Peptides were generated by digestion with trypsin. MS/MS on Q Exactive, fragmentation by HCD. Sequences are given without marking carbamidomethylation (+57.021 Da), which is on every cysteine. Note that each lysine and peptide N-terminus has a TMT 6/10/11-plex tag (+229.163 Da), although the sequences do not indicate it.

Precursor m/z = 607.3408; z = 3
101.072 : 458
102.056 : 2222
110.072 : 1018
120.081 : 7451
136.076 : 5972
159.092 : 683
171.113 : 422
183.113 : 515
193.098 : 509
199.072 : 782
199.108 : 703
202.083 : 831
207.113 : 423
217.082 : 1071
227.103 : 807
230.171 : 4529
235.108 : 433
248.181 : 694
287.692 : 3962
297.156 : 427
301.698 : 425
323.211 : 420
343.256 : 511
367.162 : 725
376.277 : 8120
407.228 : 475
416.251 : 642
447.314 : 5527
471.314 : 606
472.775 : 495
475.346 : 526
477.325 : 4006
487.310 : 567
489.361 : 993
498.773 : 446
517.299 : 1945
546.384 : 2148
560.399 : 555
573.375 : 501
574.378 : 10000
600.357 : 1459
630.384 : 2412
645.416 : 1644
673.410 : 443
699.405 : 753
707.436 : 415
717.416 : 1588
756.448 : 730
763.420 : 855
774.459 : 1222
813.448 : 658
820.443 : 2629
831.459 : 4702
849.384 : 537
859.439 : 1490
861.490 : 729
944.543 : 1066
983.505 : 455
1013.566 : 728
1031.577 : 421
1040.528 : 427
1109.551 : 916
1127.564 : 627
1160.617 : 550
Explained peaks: 376.277 y1, 120.081 Imm-F, 136.076 Imm-Y, 447.314 y2, 230.171 whole tag, 820.443 b5, 102.056 Imm-E, 546.384 y3, 600.357 b3, 1109.551 b8-H2O, 763.420 b4, 1127.564 b8, 471.314 b2, 343.256 b1, 101.072 Imm-Q, 983.505 b6, 1040.528 b7
Proposed sequence: LQEYGYGSFVAK
ID confidence: 99%
Modifications: only the fixed ones
Theoretical neutral mass: 1818.9922 Da
Precursor error: +4.6 ppm
Explained intensity: 44%
Bond coverage: 11 of 11
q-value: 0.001